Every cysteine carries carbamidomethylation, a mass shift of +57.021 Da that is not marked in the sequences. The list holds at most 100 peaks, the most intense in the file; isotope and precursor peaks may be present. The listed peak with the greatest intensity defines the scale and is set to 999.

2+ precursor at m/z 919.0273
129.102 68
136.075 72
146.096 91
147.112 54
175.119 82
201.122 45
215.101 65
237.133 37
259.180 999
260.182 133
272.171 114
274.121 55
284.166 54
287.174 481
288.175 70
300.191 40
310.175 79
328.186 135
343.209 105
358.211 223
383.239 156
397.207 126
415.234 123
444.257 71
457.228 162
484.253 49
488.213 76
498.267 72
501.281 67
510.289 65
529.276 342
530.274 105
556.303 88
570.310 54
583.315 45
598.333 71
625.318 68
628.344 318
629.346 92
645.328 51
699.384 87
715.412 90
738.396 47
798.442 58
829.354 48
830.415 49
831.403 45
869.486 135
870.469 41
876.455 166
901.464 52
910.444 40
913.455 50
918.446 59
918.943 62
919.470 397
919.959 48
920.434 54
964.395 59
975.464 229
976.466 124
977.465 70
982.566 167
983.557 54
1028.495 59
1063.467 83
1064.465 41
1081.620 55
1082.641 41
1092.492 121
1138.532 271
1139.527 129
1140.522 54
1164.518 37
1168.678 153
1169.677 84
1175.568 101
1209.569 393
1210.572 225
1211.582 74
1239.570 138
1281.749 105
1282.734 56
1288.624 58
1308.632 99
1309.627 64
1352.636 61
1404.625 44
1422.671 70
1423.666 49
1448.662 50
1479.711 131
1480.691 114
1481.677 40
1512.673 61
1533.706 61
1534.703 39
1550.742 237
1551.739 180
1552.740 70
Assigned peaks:
  982.566 y10+
  457.228 b4+
  383.239 y3+
  1168.678 y12+
  328.186 b3+
  869.486 y9+
  1281.749 y13+
  556.303 b5+
  1169.677 y12+ isotope
  310.175 b3-H2O+
  598.333 y6+
  129.102 y1-H2O+
  215.101 b2+
  798.442 y8+
  1081.620 y11+
  147.112 y1+
  284.166 y2+
  738.396 b7-H2O+
  300.191 a3+
Rank 1: VDIEVLSVLASLGASVHK
Chance of being right: 0.99
Could also be: none
Modified residues: none | Formula: C82H141N21O26 | Precursor mass error: +2.4 ppm | Intensity explained: 16% | Bonds covered: 13 of 17 | Species: Mus musculus | Order not fixed by the main ion series: V1-D2, S11-L12, G13-S15

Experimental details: Sample species: Mus musculus. Sample details: strain: C57BL/6; material: jejunum enterocytes. The proteins were cleaved with trypsin. The fragmentation method was HCD.